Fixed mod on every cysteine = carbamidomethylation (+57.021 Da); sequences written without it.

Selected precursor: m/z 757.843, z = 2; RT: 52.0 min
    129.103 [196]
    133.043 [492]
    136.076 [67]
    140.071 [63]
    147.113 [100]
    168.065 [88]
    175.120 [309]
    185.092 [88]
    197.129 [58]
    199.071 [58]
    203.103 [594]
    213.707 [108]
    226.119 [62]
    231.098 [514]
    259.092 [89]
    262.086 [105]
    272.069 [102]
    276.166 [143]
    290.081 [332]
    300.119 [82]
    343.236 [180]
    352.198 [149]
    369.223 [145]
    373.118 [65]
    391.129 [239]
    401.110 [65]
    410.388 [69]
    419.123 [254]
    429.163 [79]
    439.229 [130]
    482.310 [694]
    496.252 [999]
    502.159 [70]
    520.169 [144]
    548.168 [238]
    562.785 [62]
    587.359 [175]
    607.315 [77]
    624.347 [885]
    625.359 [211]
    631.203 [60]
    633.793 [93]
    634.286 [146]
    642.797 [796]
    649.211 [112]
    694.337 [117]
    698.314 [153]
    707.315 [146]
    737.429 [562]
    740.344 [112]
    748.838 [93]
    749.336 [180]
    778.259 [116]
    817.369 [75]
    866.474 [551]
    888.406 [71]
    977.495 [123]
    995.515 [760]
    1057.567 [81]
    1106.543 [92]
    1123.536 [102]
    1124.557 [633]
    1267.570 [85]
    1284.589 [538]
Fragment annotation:
y(4)+	496.252
y(5)+	624.347
y(10)++	642.797
y(8)+	995.515
y(9)+	1124.557
a(2)+	203.103
y(6)+	737.429
y(7)+	866.474
y(10)+	1284.589
b(2)+	231.098
Imm-C(cam)	133.043
int. EC	290.081
y(1)+	175.120
int. ECE	419.123
b(3)+	391.129
int. ECEE	548.168
prec-NH3++	749.336
y(11)-H2O++	698.314
y(11)++	707.315
y(10)-NH3++	634.286
y(6)++	369.223
b(4)+	520.169
y(2)+	276.166
y(3)+	439.229
y(8)-H2O+	977.495
b(6)+	778.259
b(5)+	649.211
int. EC-CO	262.086
int. EC-H2O	272.069
prec-H2O++	748.838
y(10)-H2O++	633.793
y(9)-H2O+	1106.543
int. EE	259.092
y(10)-NH3+	1267.570
y(5)-NH3+	607.315
b(4)-H2O+	502.159
Imm-Y	136.076
int. ECE-H2O	401.110
b(3)-H2O+	373.118
y(9)++	562.785
b(5)-H2O+	631.203
Proposed sequence: TECEEEIKGYTR
Assignment confidence: 0.99
Other possibilities: n/a
Mods: only the fixed ones | Intensity explained: 79% | Bond coverage: 11 of 11 | From protein: Tropomyosin (DPMN_114642, A0A9D4QRY0) | Residues: 79-90 | Peptide ends: one end was not made by the enzyme

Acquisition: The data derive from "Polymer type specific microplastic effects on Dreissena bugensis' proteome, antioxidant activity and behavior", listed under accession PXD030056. The sample derives from Dreissena rostriformis bugensis. Quagga mussels (Dreissena bugensis) were exposed for nine days to microplastic particles of polyamide, polyethylene terephthalate, polystyrene or polylactic acid, or to ground mussel shell as a natural particle control. Behaviour, antioxidant enzyme activity and the digestive gland proteome were compared between exposure groups. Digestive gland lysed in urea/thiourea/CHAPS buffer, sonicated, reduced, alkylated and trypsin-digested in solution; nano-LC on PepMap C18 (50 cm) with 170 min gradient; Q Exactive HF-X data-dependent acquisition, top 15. The proteins underwent trypsin digestion. Acquisition instrument: Q Exactive HF-X.